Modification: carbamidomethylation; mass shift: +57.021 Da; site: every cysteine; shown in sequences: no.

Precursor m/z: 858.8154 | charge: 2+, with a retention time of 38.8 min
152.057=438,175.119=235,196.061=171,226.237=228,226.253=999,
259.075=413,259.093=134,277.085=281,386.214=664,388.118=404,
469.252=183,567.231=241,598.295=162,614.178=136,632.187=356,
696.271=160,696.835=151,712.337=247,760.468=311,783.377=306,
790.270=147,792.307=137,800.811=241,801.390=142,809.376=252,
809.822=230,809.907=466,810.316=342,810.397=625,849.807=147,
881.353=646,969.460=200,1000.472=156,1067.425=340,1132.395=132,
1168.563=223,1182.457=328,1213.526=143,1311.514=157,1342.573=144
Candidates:
#1 EM[Oxidation]EEDWANET[Phospho]PNR [99%]
Mods: oxidation on M2 and phosphorylation on T10
Calculated monoisotopic mass: 1715.6134 Da
Error: +1.6 ppm
Matched intensity: 58%
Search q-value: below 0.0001
Neutral mass: 1715.616 Da
Annotated peaks: 175.12 y1 | 386.21 y3 | 567.23 y4 | 696.27 y5 | 810.32 y6 | 881.35 y7 | 1067.43 y8 | 1182.46 y9 | 277.09 b2 | 469.25 y4-98 | 598.30 y5-98 | 712.34 y6-98 | 792.31 y6-18 | 783.38 y7-98 | 969.46 y8-98 | 1213.53 y10-98 | 1342.57 y11-98 | 259.08 b2-18 | 388.12 b3-18 | 632.19 b5-18 | 1132.40 b9-18 | 809.82 p-98(2+) | 849.81 p-18(2+) | 259.09 int EE

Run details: Taxonomy: Arabidopsis thaliana. Conditions of this sample: strain: Col-0; genotype: wild type; material: root; treatment: abscisic acid (ABA); dose: 50 µM; time: 0 min; extract: phosphopeptide enrichment (HAMMOC). Proteins were cut into peptides with trypsin. Instrument used: Q Exactive. Fragmentation used: HCD.